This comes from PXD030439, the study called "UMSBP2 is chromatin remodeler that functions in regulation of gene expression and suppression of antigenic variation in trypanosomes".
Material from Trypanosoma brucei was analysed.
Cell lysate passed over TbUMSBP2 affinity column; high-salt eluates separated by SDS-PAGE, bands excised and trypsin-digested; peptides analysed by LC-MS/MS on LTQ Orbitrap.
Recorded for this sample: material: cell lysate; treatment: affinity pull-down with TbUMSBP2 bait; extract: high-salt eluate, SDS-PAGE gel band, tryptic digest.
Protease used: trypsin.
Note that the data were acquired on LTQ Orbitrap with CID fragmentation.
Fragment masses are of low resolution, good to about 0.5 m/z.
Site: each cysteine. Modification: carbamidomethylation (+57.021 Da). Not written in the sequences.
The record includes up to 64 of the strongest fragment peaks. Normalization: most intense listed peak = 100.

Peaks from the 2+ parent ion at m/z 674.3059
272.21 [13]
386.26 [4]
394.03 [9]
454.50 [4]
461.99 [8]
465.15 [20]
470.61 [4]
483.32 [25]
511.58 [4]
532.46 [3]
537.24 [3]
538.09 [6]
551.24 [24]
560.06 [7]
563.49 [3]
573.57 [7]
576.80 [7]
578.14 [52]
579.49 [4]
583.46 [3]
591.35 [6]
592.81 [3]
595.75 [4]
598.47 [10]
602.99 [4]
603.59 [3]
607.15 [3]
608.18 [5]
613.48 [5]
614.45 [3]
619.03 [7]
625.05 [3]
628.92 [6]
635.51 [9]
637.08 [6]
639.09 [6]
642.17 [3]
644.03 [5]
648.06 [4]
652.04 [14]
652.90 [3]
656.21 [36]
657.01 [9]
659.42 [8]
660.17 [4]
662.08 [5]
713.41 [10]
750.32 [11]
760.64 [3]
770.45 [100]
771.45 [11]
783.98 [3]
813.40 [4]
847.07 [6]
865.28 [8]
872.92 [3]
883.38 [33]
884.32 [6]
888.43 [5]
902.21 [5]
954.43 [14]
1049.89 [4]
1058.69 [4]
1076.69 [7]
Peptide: DMFALGDDPNPR [99%]
PTMs: none
Molecular formula: C57H86N16O20S
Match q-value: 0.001
Protein: Golgi/lysosome glycoprotein 1 (Tb08.26N11.310, Q581Z5)
Species: Trypanosoma brucei
Neutral mass: 1346.597 Da
Peaks accounted for:
y7+	770.45
b5+	578.14
y8+	883.38
y4+	483.32
y10++	551.24
b4+	465.15
y9+	954.43
y2+	272.21
y7+ isotope	771.45
b7+	750.32
y6+	713.41
y5+	598.47
b6+	635.51
b3+	394.03
b8+	865.28
y8+ isotope	884.32
y3+	386.26